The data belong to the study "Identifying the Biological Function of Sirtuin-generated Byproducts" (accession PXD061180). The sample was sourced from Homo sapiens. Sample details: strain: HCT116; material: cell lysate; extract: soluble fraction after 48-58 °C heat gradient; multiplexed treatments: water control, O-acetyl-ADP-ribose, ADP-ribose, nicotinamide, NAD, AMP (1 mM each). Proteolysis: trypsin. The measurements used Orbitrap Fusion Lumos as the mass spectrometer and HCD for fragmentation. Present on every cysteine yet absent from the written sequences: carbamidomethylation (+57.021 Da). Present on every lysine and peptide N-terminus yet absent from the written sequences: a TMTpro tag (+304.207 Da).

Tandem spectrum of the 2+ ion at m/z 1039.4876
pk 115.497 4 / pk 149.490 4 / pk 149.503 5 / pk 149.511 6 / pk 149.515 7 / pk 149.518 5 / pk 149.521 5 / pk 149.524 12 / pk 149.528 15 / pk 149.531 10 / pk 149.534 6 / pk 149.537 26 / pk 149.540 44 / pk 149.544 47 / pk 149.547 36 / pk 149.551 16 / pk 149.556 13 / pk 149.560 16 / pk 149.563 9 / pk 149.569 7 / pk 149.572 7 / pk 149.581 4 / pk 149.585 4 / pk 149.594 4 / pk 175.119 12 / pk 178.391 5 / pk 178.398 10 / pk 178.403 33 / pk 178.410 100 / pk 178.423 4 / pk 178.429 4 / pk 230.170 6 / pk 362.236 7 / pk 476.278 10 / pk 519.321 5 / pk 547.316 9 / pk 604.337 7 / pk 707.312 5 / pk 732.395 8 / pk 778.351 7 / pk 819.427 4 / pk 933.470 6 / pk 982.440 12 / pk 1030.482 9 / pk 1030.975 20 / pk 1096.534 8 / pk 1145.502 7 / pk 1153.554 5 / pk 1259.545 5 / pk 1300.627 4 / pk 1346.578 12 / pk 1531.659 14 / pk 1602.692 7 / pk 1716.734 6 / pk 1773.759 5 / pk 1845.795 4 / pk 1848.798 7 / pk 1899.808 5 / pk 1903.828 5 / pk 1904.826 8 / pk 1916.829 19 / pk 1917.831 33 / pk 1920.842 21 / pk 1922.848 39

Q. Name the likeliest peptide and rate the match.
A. GNAGQSNYGFANSAMER [near certain]

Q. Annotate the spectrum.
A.
ion	m/z
y1	175.119
y6	707.312
y7	778.351
y9	982.440
y10	1145.502
y11	1259.545
y12	1346.578
y14	1531.659
y15	1602.692
y16	1716.734
b1	362.236
b2	476.278
b3	547.316
b4	604.337
b5	732.395
b6	819.427
b7	933.470
b8	1096.534
b9	1153.554
b10	1300.627
a3	519.321
precursor-H2O++	1030.482
precursor-NH3++	1030.975

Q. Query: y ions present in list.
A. y1, y6, y7, y9, y10, y11, y12, y14, y15 and y16.

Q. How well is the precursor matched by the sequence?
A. Calc. m/z 1039.4877, error -0.1 ppm.